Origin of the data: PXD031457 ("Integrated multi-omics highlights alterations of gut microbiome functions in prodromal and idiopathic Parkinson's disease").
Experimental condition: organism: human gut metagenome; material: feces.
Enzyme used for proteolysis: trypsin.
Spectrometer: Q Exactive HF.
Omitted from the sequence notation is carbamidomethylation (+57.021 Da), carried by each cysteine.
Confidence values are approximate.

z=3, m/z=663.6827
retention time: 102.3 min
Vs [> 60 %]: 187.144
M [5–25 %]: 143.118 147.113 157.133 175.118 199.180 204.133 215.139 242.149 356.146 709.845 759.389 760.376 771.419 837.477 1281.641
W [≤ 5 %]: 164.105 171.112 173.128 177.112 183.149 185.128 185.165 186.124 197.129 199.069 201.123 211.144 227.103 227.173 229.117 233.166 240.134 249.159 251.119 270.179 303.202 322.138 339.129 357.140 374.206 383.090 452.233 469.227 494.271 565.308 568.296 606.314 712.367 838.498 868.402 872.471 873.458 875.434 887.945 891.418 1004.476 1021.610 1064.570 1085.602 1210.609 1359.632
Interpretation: TILSGVHAFYEPEELVGK, secure, 99%
Modifications: none
Elemental formula: C92H141N21O28
Precursor mass error: +0.4 ppm
Cleavages seen: 9 of 17
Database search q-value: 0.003
Measured neutral mass: 1988.026 Da
Order not fixed by the main ion series: T1-I2, L3-G5, F9-E11, P12-L15
Fragment matches: 147.11 = y1 | 204.13 = y2 | 303.20 = y3 | 771.42 = y7 | 1210.61 = y10 | 1281.64 = y11 | 709.85 = y12²⁺ | 759.39 = y13²⁺ | 887.95 = y16²⁺ | 215.14 = b2 | 186.12 = y2-H2O | 197.13 = b2-H2O | 187.14 = a2 | 173.13 = internal LS-CO | 199.18 = internal IL-CO | 201.12 = internal LS | 227.10 = internal EP | 227.17 = internal IL | 270.18 = internal LVG | 356.15 = internal EPE | 469.23 = internal PEEL | 568.30 = internal PEELV